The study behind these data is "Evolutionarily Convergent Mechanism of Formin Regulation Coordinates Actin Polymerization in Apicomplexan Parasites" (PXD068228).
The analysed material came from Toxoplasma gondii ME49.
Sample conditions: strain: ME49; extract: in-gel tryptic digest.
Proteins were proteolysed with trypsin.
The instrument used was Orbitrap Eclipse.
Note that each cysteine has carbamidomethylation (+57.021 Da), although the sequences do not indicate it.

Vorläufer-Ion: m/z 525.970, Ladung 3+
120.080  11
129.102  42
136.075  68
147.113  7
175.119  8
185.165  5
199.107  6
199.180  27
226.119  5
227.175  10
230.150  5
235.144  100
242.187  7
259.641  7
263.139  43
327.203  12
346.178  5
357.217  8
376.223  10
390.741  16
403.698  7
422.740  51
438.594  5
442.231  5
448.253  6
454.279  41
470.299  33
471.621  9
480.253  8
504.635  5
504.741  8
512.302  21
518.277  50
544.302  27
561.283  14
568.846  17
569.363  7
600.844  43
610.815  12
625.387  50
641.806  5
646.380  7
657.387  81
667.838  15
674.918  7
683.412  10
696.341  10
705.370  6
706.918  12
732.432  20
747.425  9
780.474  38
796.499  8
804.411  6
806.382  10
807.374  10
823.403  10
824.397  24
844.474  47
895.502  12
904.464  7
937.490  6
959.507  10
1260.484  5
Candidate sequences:
#1 YVLLKDPTKPVM[+15.9949]R - 99%
Modified residues: oxidation on M12 | Share of listed intensity explained: 77% | Bond coverage: 9 of 12 | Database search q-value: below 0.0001 | Taxon: Toxoplasma gondii | Stretches of unproven order: T8-K9, P10-M12
Ions assigned:
- Y immonium, 136.075
- y1, 175.119
- int. PT, 199.107
- int. LL-CO, 199.180
- int. LL, 227.175
- int. TK, 230.150
- a2, 235.144
- int. LK, 242.187
- y4 2+, 259.641
- b2, 263.139
- int. PTK, 327.203
- int. LKD, 357.217
- b3, 376.223
- y7-CH4SO 2+, 390.741
- y7 2+, 422.740
- y11 3+, 438.594
- int. KDPT, 442.231
- y8-CH4SO 2+, 448.253
- y4-CH4SO, 454.279
- int. LLKD, 470.299
- y8 2+, 480.253
- precursor-CH4SO 3+, 504.635
- y9-CH4SO 2+, 512.302
- y4, 518.277
- y9 2+, 544.302
- y10-CH4SO 2+, 568.846
- y10 2+, 600.844
- y11-CH4SO 2+, 625.387
- y11 2+, 657.387
- y12-CH4SO 2+, 674.918
- y12 2+, 706.918
- b6, 732.432
- y6, 747.425
- y7-CH4SO, 780.474
- y7, 844.474
- y8-CH4SO, 895.502
- y8, 959.507